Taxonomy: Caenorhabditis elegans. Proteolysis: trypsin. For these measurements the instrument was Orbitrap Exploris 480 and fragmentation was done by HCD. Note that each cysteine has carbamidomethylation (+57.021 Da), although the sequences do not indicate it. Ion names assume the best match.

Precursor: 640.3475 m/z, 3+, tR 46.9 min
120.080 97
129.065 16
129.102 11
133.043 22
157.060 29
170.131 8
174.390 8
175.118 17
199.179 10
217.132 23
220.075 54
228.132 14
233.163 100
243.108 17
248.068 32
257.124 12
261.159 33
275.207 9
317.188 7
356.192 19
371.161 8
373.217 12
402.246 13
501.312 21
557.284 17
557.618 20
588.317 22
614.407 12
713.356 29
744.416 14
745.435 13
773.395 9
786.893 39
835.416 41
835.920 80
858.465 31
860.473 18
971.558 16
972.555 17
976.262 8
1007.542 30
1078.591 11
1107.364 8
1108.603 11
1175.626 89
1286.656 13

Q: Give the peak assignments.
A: {"y2 +KK": 275.207, "y6": 745.435, "y7 +D": 860.473, "y8 +F": 1007.542, "y9 +A": 1078.591, "y10 +P": 1175.626, "y10++": 588.317, "y13++ +NQQ": 773.395, "b2 +FI": 261.159, "y1-H2O": 129.102, "y11-NH3": 1286.656, "a2": 233.163, "int. IN": 228.132, "int. NQ": 243.108, "int. QQ": 257.124, "int. INQ": 356.192, "Imm-F": 120.080}

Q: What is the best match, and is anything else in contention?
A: FIINQQPAFDEIDLKK [firm, 99%]

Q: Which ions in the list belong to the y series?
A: y2, y6, y7, y8, y9, y10 and y13.